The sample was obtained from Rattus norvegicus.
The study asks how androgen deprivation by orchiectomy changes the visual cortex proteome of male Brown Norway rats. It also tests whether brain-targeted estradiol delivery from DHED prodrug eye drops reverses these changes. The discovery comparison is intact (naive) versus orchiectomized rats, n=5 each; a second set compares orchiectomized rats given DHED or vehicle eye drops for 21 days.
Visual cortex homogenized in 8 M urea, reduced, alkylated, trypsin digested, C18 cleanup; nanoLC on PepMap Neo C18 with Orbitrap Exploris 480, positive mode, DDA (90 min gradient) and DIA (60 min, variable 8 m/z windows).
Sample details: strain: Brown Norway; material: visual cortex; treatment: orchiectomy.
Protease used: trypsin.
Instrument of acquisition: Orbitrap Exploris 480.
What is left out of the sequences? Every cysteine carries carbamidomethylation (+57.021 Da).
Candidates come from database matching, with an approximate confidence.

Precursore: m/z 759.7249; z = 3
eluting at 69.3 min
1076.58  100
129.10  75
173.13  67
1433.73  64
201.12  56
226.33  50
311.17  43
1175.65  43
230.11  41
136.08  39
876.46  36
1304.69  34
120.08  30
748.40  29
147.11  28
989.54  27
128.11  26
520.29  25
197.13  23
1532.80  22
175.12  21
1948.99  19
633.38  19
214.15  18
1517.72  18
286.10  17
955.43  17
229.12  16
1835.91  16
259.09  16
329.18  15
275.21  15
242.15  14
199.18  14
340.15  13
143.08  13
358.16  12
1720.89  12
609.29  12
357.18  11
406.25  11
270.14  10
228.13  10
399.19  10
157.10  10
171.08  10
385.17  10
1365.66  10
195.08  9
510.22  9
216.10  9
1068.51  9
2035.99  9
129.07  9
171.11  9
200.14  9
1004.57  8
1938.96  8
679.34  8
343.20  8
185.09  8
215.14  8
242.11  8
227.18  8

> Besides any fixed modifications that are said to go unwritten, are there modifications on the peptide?
None.

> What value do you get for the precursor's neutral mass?
Neutral mass: 2276.153 Da; formula: (m/z − 1.00728) × 3.

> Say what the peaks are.
y1 +K: 147.11
y2 +K: 275.21
y3 +M: 406.25
y4 +N: 520.29
y5 +I: 633.38
y6 +D: 748.40
y7 +Q: 876.46
y8 +L: 989.54
y9 +S: 1076.58
y10 +V: 1175.65
y11 +E: 1304.69
y12 +E: 1433.73
y13 +V: 1532.80
y15 +ST: 1720.89
y16 +D: 1835.91
y17 +L: 1948.99
b2 +VT: 201.12
b3 +Q: 329.18
y1-18: 129.10
b3-18: 311.17
a2: 173.13
internal IN-28: 200.14
internal QL-28: 214.15
internal IN: 228.13
internal LD: 229.12
internal TQ: 230.11
internal QL: 242.15
internal EE: 259.09
internal VEE-18: 340.15
internal TQL: 343.20
internal QLD: 357.18
internal VEE: 358.16

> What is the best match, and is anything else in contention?
VTQLDSTVEEVSLQDINMKK (high, 99%)

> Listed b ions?
b2 and b3.

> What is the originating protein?
Wiskott-Aldrich syndrome protein family member (Wasf3, M0R7F3), residues 80 to 99.